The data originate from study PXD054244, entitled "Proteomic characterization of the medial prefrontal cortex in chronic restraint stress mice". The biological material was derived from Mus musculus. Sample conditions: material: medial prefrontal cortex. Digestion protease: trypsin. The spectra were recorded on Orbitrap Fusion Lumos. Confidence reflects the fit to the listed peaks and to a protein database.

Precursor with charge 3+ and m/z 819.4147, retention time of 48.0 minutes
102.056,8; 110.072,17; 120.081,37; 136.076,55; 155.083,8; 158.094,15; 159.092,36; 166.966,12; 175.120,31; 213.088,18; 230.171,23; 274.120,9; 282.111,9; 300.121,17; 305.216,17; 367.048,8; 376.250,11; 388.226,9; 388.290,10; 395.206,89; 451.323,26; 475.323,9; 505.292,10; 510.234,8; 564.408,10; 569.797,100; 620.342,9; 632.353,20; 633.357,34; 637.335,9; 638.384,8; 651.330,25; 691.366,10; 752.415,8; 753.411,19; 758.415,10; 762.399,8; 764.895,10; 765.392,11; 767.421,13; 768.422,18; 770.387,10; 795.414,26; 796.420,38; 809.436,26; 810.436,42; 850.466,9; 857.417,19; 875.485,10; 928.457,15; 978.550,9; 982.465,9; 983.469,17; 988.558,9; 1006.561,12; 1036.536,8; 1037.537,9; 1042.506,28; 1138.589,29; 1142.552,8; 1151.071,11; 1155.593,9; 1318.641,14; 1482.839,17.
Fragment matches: {"E immonium": 102.056, "F immonium": 120.081, "Y immonium": 136.076, "y(1)-NH3": 158.094, "y(1)": 175.120, "intact tag": 305.216, "b(4)++": 388.226, "y(3)": 395.206, "y(4)": 510.234, "b(7)++": 569.797, "b(8)++": 651.330, "b(4)-NH3": 758.415, "b(10)++": 764.895, "b(10)++ 13C": 765.392, "y(6)": 770.387, "y(7)": 857.417, "y(8)": 928.457, "y(9)": 1042.506, "b(7)": 1138.589, "y(10)": 1155.593, "y(11)": 1318.641}
Match: [+304.2071]-RGQEFTDYINASFIDGYR
Confidence in the match: very high
Mods: a TMTpro tag on the N-terminus; Organism: Mus musculus; Precursor neutral mass: 2455.222 Da